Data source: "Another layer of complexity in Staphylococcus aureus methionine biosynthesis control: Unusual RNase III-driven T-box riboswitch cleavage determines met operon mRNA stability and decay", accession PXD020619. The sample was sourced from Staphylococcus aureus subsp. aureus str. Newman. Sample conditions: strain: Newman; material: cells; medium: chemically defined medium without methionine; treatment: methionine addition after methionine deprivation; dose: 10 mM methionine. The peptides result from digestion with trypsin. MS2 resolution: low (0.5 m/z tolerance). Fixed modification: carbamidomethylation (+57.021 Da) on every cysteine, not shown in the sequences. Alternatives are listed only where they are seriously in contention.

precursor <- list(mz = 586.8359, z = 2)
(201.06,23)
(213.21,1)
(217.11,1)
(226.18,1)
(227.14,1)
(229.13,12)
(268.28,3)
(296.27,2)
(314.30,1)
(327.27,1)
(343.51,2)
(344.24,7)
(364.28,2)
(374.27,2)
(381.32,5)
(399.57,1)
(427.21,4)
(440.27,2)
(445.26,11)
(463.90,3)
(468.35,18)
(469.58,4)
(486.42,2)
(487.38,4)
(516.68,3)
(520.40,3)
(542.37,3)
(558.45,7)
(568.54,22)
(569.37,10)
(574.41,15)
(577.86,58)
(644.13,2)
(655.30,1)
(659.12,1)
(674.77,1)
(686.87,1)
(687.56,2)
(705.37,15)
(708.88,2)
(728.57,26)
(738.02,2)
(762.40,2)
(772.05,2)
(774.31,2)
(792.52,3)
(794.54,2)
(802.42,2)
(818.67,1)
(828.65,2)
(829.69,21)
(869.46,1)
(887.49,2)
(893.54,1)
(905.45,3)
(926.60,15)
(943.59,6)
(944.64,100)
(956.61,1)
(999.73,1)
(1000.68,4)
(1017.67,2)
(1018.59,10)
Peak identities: 268.28 = y2, 381.32 = y3, 468.35 = y4, 728.57 = y6, 829.69 = y7, 944.64 = y8, 229.13 = b2, 344.24 = b3, 445.26 = b4, 705.37 = b6, 792.52 = b7, 905.45 = b8, 1018.59 = b9, 926.60 = y8-H2O, 463.90 = y8-H2O(2+), 520.40 = y9-H2O(2+), 427.21 = b4-H2O, 574.41 = b5-H2O, 887.49 = b8-H2O, 1000.68 = b9-H2O, 201.06 = a2, 577.86 = prec-H2O(2+)
Peptide call: DIDTFISLLK(+8)
Posterior probability: 99%
Precursor error: -0.6 ppm; Explained intensity: 76%; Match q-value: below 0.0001; Source protein: Acetolactate synthase (ilvB, A0A0H3K9N7); Residues: 223-232; Measured neutral mass: 1171.657 Da; Order not shown by the fragments: D1-I2, F5-I6